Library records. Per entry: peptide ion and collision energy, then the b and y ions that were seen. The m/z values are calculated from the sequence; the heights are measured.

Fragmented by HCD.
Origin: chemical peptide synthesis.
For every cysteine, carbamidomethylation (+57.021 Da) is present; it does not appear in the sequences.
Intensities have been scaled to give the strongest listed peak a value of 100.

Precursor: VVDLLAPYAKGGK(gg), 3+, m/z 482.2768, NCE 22
• productMz=199.144 I=30 id=b2+
• productMz=261.156 I=11 id=y1+
• productMz=287.669 I=2 id=y5++
• productMz=314.171 I=11 id=b3+
• productMz=417.727 I=100 id=y7++
• productMz=427.255 I=9 id=b4+
• productMz=453.246 I=21 id=y8++
• productMz=503.294 I=17 id=y4+
• productMz=509.788 I=10 id=y9++
• productMz=540.339 I=13 id=b5+
• productMz=566.330 I=6 id=y10++
• productMz=574.331 I=20 id=y5+
• productMz=611.376 I=18 id=b6+
• productMz=623.843 I=52 id=y11++
• productMz=673.377 I=16 id=y12++
• productMz=708.429 I=3 id=b7+
• productMz=737.394 I=16 id=y6+
• productMz=834.447 I=84 id=y7+
• productMz=905.484 I=24 id=y8+
• productMz=1018.568 I=4 id=y9+

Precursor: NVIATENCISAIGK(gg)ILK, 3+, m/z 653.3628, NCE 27
• productMz=147.113 I=12 id=y1+
• productMz=187.144 I=10 id=y3++
• productMz=214.119 I=50 id=b2+
• productMz=260.197 I=7 id=y2+
• productMz=327.203 I=19 id=b3+
• productMz=373.281 I=7 id=y3+
• productMz=393.266 I=3 id=y6++
• productMz=398.240 I=4 id=b4+
• productMz=472.300 I=3 id=y8++
• productMz=615.419 I=4 id=y4+
• productMz=628.330 I=3 id=b6+
• productMz=665.879 I=7 id=y11++
• productMz=672.440 I=36 id=y5+
• productMz=730.401 I=4 id=y12++
• productMz=780.924 I=30 id=y13++
• productMz=785.524 I=15 id=y6+
• productMz=816.443 I=58 id=y14++
• productMz=856.561 I=14 id=y7+
• productMz=872.985 I=100 id=y15++
• productMz=902.404 I=4 id=b8+
• productMz=943.594 I=56 id=y8+
• productMz=1056.678 I=17 id=y9+
• productMz=1216.708 I=9 id=y10+
• productMz=1330.751 I=8 id=y11+

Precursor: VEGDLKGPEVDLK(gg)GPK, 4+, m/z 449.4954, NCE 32
• productMz=147.113 I=12 id=y1+
• productMz=229.118 I=46 id=b2+
• productMz=244.166 I=28 id=y2+
• productMz=286.140 I=4 id=b3+
• productMz=301.187 I=100 id=y3+
• productMz=328.708 I=4 id=y5++
• productMz=401.167 I=7 id=b4+
• productMz=435.756 I=2 id=y7++
• productMz=463.235 I=5 id=b9++
• productMz=543.325 I=56 id=y4+
• productMz=548.803 I=5 id=y9++
• productMz=577.314 I=3 id=y10++
• productMz=641.362 I=13 id=y11++
• productMz=642.346 I=3 id=b6+
• productMz=656.409 I=28 id=y5+
• productMz=697.904 I=4 id=y12++
• productMz=699.367 I=4 id=b7+
• productMz=755.417 I=11 id=y13++
• productMz=771.436 I=61 id=y6+
• productMz=783.928 I=3 id=y14++
• productMz=796.420 I=11 id=b8+
• productMz=870.504 I=17 id=y7+
• productMz=925.463 I=8 id=b9+
• productMz=999.547 I=7 id=y8+
• productMz=1024.531 I=4 id=b10+
• productMz=1096.600 I=13 id=y9+
• productMz=1139.558 I=6 id=b11+
• productMz=1153.621 I=10 id=y10+

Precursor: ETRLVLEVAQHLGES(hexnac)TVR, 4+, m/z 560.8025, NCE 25
• productMz=175.119 I=11 id=y1+
• productMz=356.721 I=9 id=b6++
• productMz=551.280 I=8 id=y8++
• productMz=599.351 I=81 id=b5+
• productMz=638.854 I=76 id=b11++
• productMz=650.828 I=32 id=y10++
• productMz=695.396 I=100 id=b12++
• productMz=700.362 I=35 id=y11++
• productMz=712.435 I=34 id=b6+
• productMz=764.884 I=36 id=y12++
• productMz=821.426 I=12 id=y13++
• productMz=841.478 I=51 id=b7+
• productMz=1139.642 I=13 id=b10+

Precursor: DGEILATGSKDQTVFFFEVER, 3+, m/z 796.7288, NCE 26
• productMz=173.056 I=6 id=b2+
• productMz=175.119 I=7 id=y1+
• productMz=302.098 I=71 id=b3+
• productMz=403.230 I=7 id=y3+
• productMz=415.182 I=43 id=b4+
• productMz=487.243 I=8 id=y7++
• productMz=528.266 I=18 id=b5+
• productMz=532.273 I=17 id=y4+
• productMz=599.304 I=16 id=b6+
• productMz=608.296 I=6 id=b12++
• productMz=658.820 I=17 id=b13++
• productMz=679.341 I=45 id=y5+
• productMz=700.351 I=15 id=b7+
• productMz=708.354 I=6 id=b14++
• productMz=772.891 I=10 id=y12++
• productMz=816.407 I=6 id=y13++
• productMz=826.409 I=53 id=y6+
• productMz=844.918 I=20 id=y14++
• productMz=895.441 I=38 id=y15++
• productMz=930.960 I=74 id=y16++
• productMz=973.478 I=100 id=y7+
• productMz=987.502 I=54 id=y17++
• productMz=1044.044 I=15 id=y18++
• productMz=1072.546 I=28 id=y8+
• productMz=1173.594 I=7 id=y9+
• productMz=1215.585 I=6 id=b12+
• productMz=1316.633 I=9 id=b13+
• productMz=1416.679 I=10 id=y11+

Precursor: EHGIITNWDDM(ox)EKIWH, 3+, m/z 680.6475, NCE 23
• productMz=156.077 I=67 id=y1+
• productMz=267.109 I=70 id=b2+
• productMz=292.171 I=4 id=y4++
• productMz=324.130 I=15 id=b3+
• productMz=342.156 I=16 id=y2+
• productMz=430.210 I=9 id=y6++
• productMz=437.214 I=16 id=b4+
• productMz=455.240 I=7 id=y3+
• productMz=487.724 I=18 id=y7++
• productMz=545.237 I=7 id=y8++
• productMz=550.298 I=15 id=b5+
• productMz=583.335 I=4 id=y4+
• productMz=591.265 I=1 id=b10++
• productMz=638.277 I=21 id=y9++
• productMz=651.346 I=4 id=b6+
• productMz=695.298 I=12 id=y10++
• productMz=712.378 I=4 id=y5+
• productMz=745.822 I=39 id=y11++
• productMz=765.389 I=9 id=b7+
• productMz=793.351 I=4 id=b13++
• productMz=802.364 I=54 id=y12++
• productMz=849.893 I=10 id=b14++
• productMz=858.906 I=12 id=y13++
• productMz=859.413 I=12 id=y6+
• productMz=887.417 I=100 id=y14++
• productMz=942.933 I=12 id=b15++
• productMz=951.468 I=3 id=b8+
• productMz=974.440 I=9 id=y7+
• productMz=1066.495 I=3 id=b9+
• productMz=1089.467 I=9 id=y8+
• productMz=1181.522 I=3 id=b10+
• productMz=1275.546 I=3 id=y9+

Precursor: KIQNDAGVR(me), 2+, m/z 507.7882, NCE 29
• productMz=189.135 I=15 id=y1+
• productMz=242.186 I=11 id=b2+
• productMz=345.224 I=11 id=y3+
• productMz=370.245 I=5 id=b3+
• productMz=387.199 I=9 id=y7++
• productMz=416.262 I=31 id=y4+
• productMz=443.741 I=3 id=y8++
• productMz=531.289 I=12 id=y5+
• productMz=599.315 I=11 id=b5+
• productMz=645.331 I=36 id=y6+
• productMz=727.373 I=1 id=b7+
• productMz=773.390 I=100 id=y7+
• productMz=826.442 I=3 id=b8+
• productMz=886.474 I=55 id=y8+

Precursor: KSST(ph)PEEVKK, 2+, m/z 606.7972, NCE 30
• productMz=147.113 I=48 id=y1+
• productMz=216.134 I=13 id=b2+
• productMz=275.208 I=24 id=y2+
• productMz=374.276 I=13 id=y3+
• productMz=484.180 I=16 id=b4+
• productMz=503.319 I=5 id=y4+
• productMz=729.414 I=100 id=y6+
• productMz=839.318 I=15 id=b7+
• productMz=938.387 I=22 id=b8+
• productMz=997.460 I=11 id=y8+
• productMz=1066.482 I=27 id=b9+
• productMz=1084.492 I=26 id=y9+

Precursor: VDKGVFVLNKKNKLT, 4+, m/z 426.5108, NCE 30
• productMz=120.066 I=20 id=y1+
• productMz=215.103 I=2 id=b2+
• productMz=233.150 I=13 id=y2+
• productMz=250.147 I=1 id=b5++
• productMz=302.195 I=2 id=y5++
• productMz=320.206 I=2 id=y8+++
• productMz=323.682 I=3 id=b6++
• productMz=343.198 I=4 id=b3+
• productMz=353.229 I=4 id=y9+++
• productMz=361.245 I=5 id=y3+
• productMz=366.242 I=7 id=y6++
• productMz=400.219 I=14 id=b4+
• productMz=402.252 I=6 id=y10+++
• productMz=423.264 I=24 id=y7++
• productMz=475.287 I=9 id=y4+
• productMz=479.806 I=67 id=y8++
• productMz=490.965 I=3 id=b13+++
• productMz=496.980 I=22 id=y13+++
• productMz=499.287 I=13 id=b5+
• productMz=529.340 I=64 id=y9++
• productMz=535.323 I=100 id=y14+++
• productMz=602.874 I=35 id=y10++
• productMz=603.382 I=38 id=y5+
• productMz=646.356 I=27 id=b6+
• productMz=652.408 I=6 id=y11++
• productMz=680.919 I=64 id=y12++
• productMz=731.477 I=10 id=y6+
• productMz=744.967 I=3 id=y13++
• productMz=845.520 I=12 id=y7+
• productMz=958.604 I=7 id=y8+
• productMz=1057.673 I=2 id=y9+